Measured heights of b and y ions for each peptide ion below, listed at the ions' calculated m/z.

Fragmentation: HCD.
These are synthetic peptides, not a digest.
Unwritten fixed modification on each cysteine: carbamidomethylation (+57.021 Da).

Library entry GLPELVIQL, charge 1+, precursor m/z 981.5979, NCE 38
[132.102,4] [y1]
[171.113,7] [b2]
[260.160,16] [y2]
[268.166,16] [b3]
[373.245,4] [y3]
[397.208,100] [b4]
[510.292,69] [b5]
[609.361,27] [b6]

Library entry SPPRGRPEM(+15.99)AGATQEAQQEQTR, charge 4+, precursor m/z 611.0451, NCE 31
[175.119,8] [y1]
[276.167,13] [y2]
[404.225,21] [y3]
[442.219,20] [b13³⁺]
[527.919,14] [b15³⁺]
[533.268,52] [y4]
[576.783,16] [b11²⁺]
[612.301,46] [b12²⁺]
[636.971,7] [b18³⁺]
[661.326,73] [y5]
[662.825,72] [b13²⁺]
[726.854,92] [b14²⁺]
[782.855,14] [y14²⁺]
[789.385,50] [y6]
[791.376,100] [b15²⁺]
[826.894,42] [b16²⁺]
[860.422,23] [y7]
[890.923,18] [b17²⁺]
[989.465,8] [y8]

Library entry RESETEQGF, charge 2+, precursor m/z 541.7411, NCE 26
[166.086,53] [y1]
[223.108,75] [y2]
[286.151,3] [b2]
[351.166,14] [y3]
[366.662,7] [b6²⁺]
[373.183,2] [b3]
[430.691,8] [b7²⁺]
[459.202,21] [b8²⁺]
[480.209,1] [y4]
[502.226,19] [b4]
[581.257,2] [y5]
[603.273,26] [b5]
[732.316,81] [b6]
[860.374,100] [b7]
[917.396,49] [b8]

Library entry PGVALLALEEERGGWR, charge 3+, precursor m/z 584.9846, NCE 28
[155.081,41] [b2]
[175.119,3] [y1]
[254.150,38] [b3]
[316.175,3] [y5²⁺]
[325.187,27] [b4]
[380.696,6] [y6²⁺]
[438.271,16] [b5]
[445.217,4] [y7²⁺]
[475.241,1] [y4]
[509.739,4] [y8²⁺]
[551.355,8] [b6]
[566.281,14] [y9²⁺]
[601.799,52] [y10²⁺]
[622.392,3] [b7]
[631.342,1] [y5]
[658.341,72] [y11²⁺]
[714.883,62] [y12²⁺]
[750.402,100] [y13²⁺]
[799.936,31] [y14²⁺]
[828.447,77] [y15²⁺]
[993.562,1] [b10]

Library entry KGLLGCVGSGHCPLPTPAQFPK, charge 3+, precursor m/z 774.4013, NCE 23
[147.113,2] [y1]
[186.124,1] [b2]
[244.166,15] [y2]
[299.208,2] [b3]
[391.234,3] [y3]
[412.292,3] [b4]
[443.245,6] [y8²⁺]
[519.293,1] [y4]
[533.777,15] [b11²⁺]
[548.313,8] [y10²⁺]
[613.792,100] [b12²⁺]
[628.329,14] [y11²⁺]
[629.344,4] [b6]
[662.318,6] [b13²⁺]
[687.382,7] [y6]
[696.858,3] [y12²⁺]
[718.860,70] [b14²⁺]
[725.369,1] [y13²⁺]
[728.412,2] [b7]
[767.387,1] [b15²⁺]
[788.430,2] [y7]
[797.396,3] [y15²⁺]
[817.911,5] [b16²⁺]
[846.930,2] [y16²⁺]
[872.466,1] [b9]
[885.483,52] [y8]
[901.956,2] [b18²⁺]
[926.945,2] [y17²⁺]
[929.487,4] [b10]
[955.456,6] [y18²⁺]
[965.985,6] [b19²⁺]
[998.567,2] [y9]
[1011.998,4] [y19²⁺]
[1039.519,13] [b20²⁺]
[1066.546,10] [b11]
[1068.540,2] [y20²⁺]
[1095.620,52] [y10]
[1097.051,9] [y21²⁺]
[1226.577,7] [b12]
[1255.650,3] [y11]
[1436.714,1] [b14]